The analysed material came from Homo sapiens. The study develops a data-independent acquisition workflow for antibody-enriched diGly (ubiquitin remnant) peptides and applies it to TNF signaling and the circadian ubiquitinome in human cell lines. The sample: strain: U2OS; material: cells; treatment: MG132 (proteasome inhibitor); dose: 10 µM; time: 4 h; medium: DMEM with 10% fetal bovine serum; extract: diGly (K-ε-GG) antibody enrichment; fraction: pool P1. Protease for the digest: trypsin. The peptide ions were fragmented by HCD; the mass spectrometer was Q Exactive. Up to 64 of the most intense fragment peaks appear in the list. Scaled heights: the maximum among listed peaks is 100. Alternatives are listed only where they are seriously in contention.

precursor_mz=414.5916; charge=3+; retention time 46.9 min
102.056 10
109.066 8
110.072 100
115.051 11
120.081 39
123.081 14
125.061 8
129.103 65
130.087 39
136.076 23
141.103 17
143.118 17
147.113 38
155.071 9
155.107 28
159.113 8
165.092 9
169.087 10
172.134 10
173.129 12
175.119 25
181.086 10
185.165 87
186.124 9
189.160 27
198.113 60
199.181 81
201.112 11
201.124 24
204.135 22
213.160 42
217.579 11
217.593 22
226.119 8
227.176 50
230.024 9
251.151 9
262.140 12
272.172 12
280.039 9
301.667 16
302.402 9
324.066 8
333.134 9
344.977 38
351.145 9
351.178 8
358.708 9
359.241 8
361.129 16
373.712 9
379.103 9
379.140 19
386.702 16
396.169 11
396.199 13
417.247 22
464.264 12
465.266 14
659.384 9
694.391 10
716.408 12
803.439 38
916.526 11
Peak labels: 147.11 [y(1)], 204.14 [y(2)], 417.25 [y(5)], 659.38 [y(6)], 716.41 [y(7)], 358.71 [y(7)²⁺], 803.44 [y(8)], 916.53 [y(9)], 227.18 [b(2)], 129.10 [y(1)-H2O], 130.09 [y(1)-NH3], 186.12 [y(2)-H2O], 199.18 [a(2)]
Top candidate: ILVLSGK(+114.04)GGVGK (near certain, 99%)
Modifications: a diglycine remnant of ubiquitin on K7 | Precursor mass error: +2.1 ppm | Share of listed intensity explained: 30% | Bonds covered: 8 of 11 | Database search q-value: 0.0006 | Order not fixed by the main ion series: G8-V10